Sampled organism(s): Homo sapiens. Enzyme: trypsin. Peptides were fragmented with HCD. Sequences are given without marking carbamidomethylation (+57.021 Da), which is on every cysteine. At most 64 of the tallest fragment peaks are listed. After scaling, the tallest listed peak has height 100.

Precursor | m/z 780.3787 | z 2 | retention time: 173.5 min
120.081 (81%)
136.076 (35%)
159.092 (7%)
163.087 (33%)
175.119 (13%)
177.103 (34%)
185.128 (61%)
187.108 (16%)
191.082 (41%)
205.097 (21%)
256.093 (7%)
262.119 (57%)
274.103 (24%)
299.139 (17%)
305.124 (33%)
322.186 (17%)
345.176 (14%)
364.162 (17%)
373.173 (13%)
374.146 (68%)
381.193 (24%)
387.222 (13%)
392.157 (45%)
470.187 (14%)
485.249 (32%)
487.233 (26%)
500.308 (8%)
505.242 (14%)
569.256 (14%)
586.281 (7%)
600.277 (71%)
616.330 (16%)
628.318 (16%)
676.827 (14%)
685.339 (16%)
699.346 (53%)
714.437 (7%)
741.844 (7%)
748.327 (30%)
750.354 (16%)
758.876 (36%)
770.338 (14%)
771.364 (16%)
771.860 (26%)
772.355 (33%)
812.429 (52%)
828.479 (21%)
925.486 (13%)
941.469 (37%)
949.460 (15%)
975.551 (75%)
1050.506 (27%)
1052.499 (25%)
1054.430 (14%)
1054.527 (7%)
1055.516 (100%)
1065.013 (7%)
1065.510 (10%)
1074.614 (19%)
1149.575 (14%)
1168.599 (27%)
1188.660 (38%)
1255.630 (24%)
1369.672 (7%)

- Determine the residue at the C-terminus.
  It is arginine (R).

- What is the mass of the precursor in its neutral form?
  1558.743 Da, from (m/z − 1.00728) × 2.

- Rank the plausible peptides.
  [+43.0058]-FNSLNELVDFYR (high, 99%)

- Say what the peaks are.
  1055.516 y(8)+
120.081 F immonium
600.277 y(4)+
374.146 b(3)-H2O+
699.346 y(5)+
812.429 y(6)+
392.157 b(3)+
191.082 b(1)+
941.469 y(7)+
136.076 Y immonium
163.087 a(1)+
772.355 precursor-NH3++ isotope
305.124 b(2)+
485.249 y(3)+
748.327 b(6)+
1168.599 y(9)+
771.860 precursor-NH3++
487.233 b(4)-H2O+
1255.630 y(10)+
364.162 a(3)+
685.339 y(11)++
628.318 y(10)++
771.364 precursor-H2O++
505.242 b(4)+
676.827 y(11)-NH3++
175.119 y(1)+
1369.672 y(11)+

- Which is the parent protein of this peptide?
  GRB2-related adapter protein (GRAP, Q13588), residues 125 to 136.